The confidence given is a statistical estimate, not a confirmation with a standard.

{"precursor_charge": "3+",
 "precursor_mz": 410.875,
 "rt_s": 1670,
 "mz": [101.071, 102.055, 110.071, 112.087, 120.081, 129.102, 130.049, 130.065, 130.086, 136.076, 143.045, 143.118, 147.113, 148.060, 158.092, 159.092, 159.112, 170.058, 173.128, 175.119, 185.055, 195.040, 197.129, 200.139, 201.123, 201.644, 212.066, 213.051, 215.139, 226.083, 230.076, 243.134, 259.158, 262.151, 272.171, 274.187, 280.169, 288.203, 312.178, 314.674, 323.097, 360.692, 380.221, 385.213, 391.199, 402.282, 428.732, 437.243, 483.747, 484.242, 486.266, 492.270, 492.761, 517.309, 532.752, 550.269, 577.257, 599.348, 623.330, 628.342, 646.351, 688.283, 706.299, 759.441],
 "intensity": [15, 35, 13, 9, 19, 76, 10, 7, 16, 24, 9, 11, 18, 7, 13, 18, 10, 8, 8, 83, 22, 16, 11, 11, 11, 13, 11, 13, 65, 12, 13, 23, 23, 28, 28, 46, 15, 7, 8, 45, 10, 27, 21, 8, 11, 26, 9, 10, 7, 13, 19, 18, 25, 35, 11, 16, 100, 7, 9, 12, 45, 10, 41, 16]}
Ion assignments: 101.071 (Imm-Q), 102.055 (Imm-E), 112.087 (Imm-R-NH3), 158.092 (y1-NH3), 175.119 (y1), 201.644 (y3 2+), 212.066 (b2-H2O), 213.051 (b2-NH3), 230.076 (b2), 259.158 (y4 2+), 274.187 (y2), 314.674 (y5-H2O 2+), 380.221 (y6 2+), 402.282 (y3), 428.732 (y7-NH3 2+), 437.243 (y7 2+), 492.270 (y8-H2O 2+), 492.761 (y8-NH3 2+), 517.309 (y4), 628.342 (y5-H2O), 646.351 (y5), 759.441 (y6)
Best hit: DNQNLEDKVR (secure, 99%)
Modifications: none | Bonds covered: 8 of 9 | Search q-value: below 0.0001 | Organism: Homo sapiens | Order not fixed by the main ion series: D1-N2

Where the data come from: The sample comes from Homo sapiens. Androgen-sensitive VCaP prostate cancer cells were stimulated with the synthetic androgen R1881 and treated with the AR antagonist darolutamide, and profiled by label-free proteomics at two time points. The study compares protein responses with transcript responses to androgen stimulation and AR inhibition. The sample: strain: VCaP; material: prostate cancer cell line. Protein digestion was performed with trypsin. Measured on Q Exactive Plus (HCD).